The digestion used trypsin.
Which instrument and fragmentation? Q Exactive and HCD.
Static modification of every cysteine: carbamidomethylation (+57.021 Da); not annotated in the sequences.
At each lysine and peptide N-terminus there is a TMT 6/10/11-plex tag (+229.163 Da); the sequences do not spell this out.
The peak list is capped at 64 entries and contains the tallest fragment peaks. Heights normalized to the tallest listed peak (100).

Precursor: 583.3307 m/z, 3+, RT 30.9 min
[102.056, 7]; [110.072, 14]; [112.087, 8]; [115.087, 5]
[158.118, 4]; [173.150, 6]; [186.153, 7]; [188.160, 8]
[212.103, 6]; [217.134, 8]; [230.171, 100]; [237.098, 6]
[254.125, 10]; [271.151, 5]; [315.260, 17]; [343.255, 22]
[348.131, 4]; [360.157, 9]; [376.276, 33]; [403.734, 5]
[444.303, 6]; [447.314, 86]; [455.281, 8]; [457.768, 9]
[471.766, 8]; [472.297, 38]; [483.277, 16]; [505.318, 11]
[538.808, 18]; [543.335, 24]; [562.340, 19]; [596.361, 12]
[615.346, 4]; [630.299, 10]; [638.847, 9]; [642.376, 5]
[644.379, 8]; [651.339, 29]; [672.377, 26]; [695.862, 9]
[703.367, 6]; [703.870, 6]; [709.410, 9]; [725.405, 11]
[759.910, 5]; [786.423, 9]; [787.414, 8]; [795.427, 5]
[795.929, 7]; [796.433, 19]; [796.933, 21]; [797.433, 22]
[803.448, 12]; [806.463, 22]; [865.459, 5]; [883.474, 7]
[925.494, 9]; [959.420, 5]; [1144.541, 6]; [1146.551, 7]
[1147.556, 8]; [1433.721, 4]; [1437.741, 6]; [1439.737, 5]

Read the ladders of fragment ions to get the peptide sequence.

The neutral mass of the precursor (m/z 583.3307, 3+) is 1746.970 Da.

The y ions, taken from the C-terminus, build up from water plus a proton (19.018):
y1 376.276: +357.258 = K(+229.16)
y2 447.314: +71.038 = A
y3 562.340: +115.026 = D
y4 709.410: +147.070 = F
y5 806.463: +97.053 = P
From: last y ion; to: whole peptide (MH+); difference: 941.51 = a gap of unknown composition

Reading from the N-terminal end, the b series starts at a proton (1.007):
b1 343.255: +342.248 = L/I with the terminal +229.16
b2 472.297: +129.042 = E
b3 543.335: +71.038 = A
b4 672.377: +129.042 = possibly E
b5 786.423: +114.046 = N

Between the cleavages of b 786.423 and y 806.463, by the precursor mass: 156.10 = R

From these steps alone: LEA[gap 129.042]NRPFDAK. Any L could be I.

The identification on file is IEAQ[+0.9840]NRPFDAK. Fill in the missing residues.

- Q[+0.9840]: calculated 129.043, observed 129.042
Its calculated mass is 1746.967 Da, and the precursor gives 1746.970.

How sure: 0.95
Explained peaks: {"y1": 376.28, "y2": 447.31, "y3": 562.34, "y4": 709.41, "y5": 806.46, "y5^2": 403.73, "y7^2": 538.81, "y9^2": 638.85, "y10^2": 703.37, "b1": 343.26, "b2": 472.30, "b3": 543.34, "b4": 672.38, "b5": 786.42, "b6^2": 471.77, "b9^2": 651.34, "b6-17": 925.49, "a1": 315.26, "a2": 444.30, "a4": 644.38, "int NR": 271.15, "int PFD": 360.16, "imm. E": 102.06, "imm. R-17": 112.09, "intact tag": 230.17, "y10^2 iso1": 703.87}